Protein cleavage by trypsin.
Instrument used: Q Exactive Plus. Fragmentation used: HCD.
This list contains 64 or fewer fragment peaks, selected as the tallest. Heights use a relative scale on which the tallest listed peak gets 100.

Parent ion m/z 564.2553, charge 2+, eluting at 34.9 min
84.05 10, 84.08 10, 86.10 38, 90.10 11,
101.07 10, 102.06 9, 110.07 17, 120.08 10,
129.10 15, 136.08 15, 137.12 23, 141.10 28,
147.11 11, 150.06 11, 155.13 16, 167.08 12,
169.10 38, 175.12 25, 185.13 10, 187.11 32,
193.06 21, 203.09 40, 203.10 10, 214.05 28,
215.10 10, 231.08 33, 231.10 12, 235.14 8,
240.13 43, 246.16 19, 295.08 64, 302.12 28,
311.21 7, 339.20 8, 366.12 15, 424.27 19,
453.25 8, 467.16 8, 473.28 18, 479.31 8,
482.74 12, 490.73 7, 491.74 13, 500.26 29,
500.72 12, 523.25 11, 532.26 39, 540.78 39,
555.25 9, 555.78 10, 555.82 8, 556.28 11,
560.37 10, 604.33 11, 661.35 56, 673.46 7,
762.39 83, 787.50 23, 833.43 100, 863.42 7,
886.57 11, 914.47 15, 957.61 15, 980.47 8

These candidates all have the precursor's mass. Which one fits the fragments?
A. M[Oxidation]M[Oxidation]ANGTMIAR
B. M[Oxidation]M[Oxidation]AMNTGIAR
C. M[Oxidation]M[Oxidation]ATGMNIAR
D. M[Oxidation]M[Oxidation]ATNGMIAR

C.

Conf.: very high, 99%
Peaks accounted for: {"86.10": "immonium L/I", "175.12": "y1", "231.08": "b2-CH4SO", "246.16": "y2", "295.08": "b2", "302.12": "b3-CH4SO", "366.12": "b3", "467.16": "b4", "473.28": "y4", "490.73": "y9 2+", "532.26": "p-CH4SO 2+", "555.25": "p-H2O 2+", "604.33": "y5", "661.35": "y6", "762.39": "y7", "833.43": "y8", "980.47": "y9"}